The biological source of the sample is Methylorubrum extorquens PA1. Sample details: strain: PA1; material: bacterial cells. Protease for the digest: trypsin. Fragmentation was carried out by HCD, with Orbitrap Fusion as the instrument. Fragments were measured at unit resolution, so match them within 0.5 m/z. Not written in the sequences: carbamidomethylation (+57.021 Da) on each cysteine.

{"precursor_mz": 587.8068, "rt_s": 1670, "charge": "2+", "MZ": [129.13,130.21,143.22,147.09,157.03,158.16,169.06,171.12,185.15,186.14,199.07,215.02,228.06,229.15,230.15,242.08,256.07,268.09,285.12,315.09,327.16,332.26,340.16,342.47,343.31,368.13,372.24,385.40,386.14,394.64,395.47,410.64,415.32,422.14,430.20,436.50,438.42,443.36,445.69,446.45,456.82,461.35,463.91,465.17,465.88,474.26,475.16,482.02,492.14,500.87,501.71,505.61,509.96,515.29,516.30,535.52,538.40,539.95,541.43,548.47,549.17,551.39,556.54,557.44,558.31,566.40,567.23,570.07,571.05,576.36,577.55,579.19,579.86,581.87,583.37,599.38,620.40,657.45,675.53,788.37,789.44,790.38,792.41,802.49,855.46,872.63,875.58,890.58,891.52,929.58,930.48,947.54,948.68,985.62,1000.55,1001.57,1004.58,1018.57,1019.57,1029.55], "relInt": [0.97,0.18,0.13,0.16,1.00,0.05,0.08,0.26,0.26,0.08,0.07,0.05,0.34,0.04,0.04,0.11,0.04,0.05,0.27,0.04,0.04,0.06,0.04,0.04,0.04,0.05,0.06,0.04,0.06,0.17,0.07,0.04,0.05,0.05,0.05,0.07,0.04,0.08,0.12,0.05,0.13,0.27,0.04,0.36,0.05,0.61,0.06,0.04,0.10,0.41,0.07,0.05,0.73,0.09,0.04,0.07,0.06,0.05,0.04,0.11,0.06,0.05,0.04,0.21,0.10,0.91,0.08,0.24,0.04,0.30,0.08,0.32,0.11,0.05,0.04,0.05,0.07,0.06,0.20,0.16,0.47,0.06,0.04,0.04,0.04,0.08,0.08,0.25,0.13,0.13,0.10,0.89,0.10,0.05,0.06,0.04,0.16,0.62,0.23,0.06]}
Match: RQTALDDDLK
Probability: 0.70
Runners-up: none close
Precursor neutral mass: 1173.599 Da
Peak labels: {"a1 or y1-H2O": 129.13, "y1": 147.09, "y2-H2O": 242.08, "b2-NH3": 268.09, "b2": 285.12, "y8(2+)": 445.69, "y9(2+)": 509.96, "prec-H2O(2+)": 579.19, "y7": 789.44, "y7+i": 790.38, "y8": 890.58, "y8+i": 891.52, "y9": 1018.57, "y9+i": 1019.57}